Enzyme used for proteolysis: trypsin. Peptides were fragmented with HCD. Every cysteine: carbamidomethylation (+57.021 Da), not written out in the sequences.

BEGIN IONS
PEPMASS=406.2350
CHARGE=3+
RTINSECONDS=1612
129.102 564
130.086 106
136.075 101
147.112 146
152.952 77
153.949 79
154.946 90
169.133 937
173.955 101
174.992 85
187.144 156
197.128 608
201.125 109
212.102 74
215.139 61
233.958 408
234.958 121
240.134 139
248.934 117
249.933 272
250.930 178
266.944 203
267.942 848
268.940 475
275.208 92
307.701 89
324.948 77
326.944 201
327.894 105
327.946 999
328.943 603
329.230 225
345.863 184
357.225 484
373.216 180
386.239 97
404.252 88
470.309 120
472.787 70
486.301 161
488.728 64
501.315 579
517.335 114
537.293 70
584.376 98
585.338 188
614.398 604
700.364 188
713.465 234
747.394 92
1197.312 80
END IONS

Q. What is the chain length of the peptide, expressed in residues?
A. Peptide length = 10 residues.

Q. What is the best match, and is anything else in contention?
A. RSILDDIEKK
Confidence in the match: high, 99%
Also possible: none

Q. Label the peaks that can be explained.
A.
147.112,y1
275.208,y2
404.252,y3
517.335,y4
747.394,y6
357.225,b3
470.309,b4
585.338,b5
700.364,b6
129.102,y1-H2O
130.086,y1-NH3
386.239,y3-H2O
329.230,a3

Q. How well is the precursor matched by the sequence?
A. Theoretical m/z 406.2347; mass error +0.7 ppm.